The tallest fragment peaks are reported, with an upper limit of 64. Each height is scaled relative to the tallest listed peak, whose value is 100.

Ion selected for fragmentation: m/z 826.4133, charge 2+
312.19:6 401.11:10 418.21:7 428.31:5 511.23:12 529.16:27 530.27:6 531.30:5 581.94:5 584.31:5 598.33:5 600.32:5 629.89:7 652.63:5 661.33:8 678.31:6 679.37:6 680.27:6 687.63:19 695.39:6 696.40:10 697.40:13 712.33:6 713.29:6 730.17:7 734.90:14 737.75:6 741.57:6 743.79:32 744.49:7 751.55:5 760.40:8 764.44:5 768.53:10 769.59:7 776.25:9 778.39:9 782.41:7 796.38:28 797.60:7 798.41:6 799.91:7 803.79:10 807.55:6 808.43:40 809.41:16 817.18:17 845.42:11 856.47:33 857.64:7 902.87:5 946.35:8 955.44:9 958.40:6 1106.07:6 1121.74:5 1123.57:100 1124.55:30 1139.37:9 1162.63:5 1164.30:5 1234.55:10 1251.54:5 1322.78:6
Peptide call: TPMAQPGLPVEHDLF (0.99)
PTMs: none
Molecular formula: C75H114N18O22S
Theoretical neutral mass: 1650.8076 Da
Mass error: +2.7 ppm
Matched intensity: 52%
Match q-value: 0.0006
Taxon: Myxococcus xanthus
Peptide ends: one end was not made by the enzyme
Stretches of unproven order: P2-M3, P6-L8, P9-E11, H12-D13
Fragment assignments: 856.47 -> y7, 1123.57 -> y10, 1251.54 -> y11, 1322.78 -> y12, 776.25 -> y14^2+, 401.11 -> b4, 529.16 -> b5, 796.38 -> b8, 1121.74 -> b11, 687.63 -> b13^2+, 743.79 -> b14^2+, 1234.55 -> y11-NH3, 312.19 -> b3-H2O, 511.23 -> b5-H2O, 778.39 -> b8-H2O, 598.33 -> a6, 817.18 -> precursor-H2O^2+, 530.27 -> b5 iso1, 857.64 -> y7 iso1, 1124.55 -> y10 iso1

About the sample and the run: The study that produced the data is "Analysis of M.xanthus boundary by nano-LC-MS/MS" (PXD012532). The sample originates from Myxococcus xanthus DK 1622. Colony cells at interaction zone scraped from CTT agar, sonicated in PBS, reduced/alkylated, filter desalted, trypsin in-solution digest, ZipTip C18; nano-LC C18 (Reprosil) 120 min gradient, LTQ Orbitrap Velos Pro, DDA top10 CID. Experimental condition: strain: DK1622; material: colony cells from interaction zone; medium: CTT agar (1.5%); pairing: wild type with wild type (non-boundary); genotype: wild type. Enzyme used for proteolysis: trypsin. The instrument was LTQ Orbitrap Velos, and the fragmentation method was CID. The fragment scans are low resolution (about ±0.5 m/z).